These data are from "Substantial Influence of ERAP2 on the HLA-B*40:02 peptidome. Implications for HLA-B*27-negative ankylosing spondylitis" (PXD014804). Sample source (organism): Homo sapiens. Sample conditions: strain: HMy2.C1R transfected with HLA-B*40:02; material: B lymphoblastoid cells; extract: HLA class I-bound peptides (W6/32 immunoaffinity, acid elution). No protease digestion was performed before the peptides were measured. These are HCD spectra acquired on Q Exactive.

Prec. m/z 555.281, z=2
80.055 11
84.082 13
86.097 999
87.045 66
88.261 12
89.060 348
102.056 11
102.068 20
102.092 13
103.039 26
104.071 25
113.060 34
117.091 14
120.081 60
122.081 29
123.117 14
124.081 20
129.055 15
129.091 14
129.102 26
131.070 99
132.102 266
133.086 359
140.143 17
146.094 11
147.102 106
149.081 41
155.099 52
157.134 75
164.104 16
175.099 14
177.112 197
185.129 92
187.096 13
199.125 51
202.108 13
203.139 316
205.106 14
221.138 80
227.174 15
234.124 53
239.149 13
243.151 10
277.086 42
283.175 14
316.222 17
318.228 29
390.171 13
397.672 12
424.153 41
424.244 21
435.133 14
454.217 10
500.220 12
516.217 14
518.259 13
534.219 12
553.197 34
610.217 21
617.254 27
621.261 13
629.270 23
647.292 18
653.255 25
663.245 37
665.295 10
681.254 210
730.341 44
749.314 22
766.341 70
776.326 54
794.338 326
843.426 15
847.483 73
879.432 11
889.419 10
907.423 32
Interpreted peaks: 132.102 y1; 203.139 y2; 316.222 y3; 277.086 b2; 424.153 b3; 553.197 b4; 610.217 b5; 681.254 b6; 794.338 b7; 907.423 b8; 185.129 y2-H2O; 617.254 b6-CH4SO; 663.245 b6-H2O; 730.341 b7-CH4SO; 776.326 b7-H2O; 843.426 b8-CH4SO; 889.419 b8-H2O; 653.255 a6; 766.341 a7; 879.432 a8; 227.174 internal-II; 86.097 imm L/I; 102.056 imm E; 120.081 imm F
Peptide: M(+15.99)EFEGAIIAL 0.99
PTMs: oxidation on M1 | Source protein: Protein transport protein Sec61 subunit alpha isoform 1 (SEC61A1, P61619) | Precursor neutral mass: 1108.547 Da | Order taken from the database: M1-E2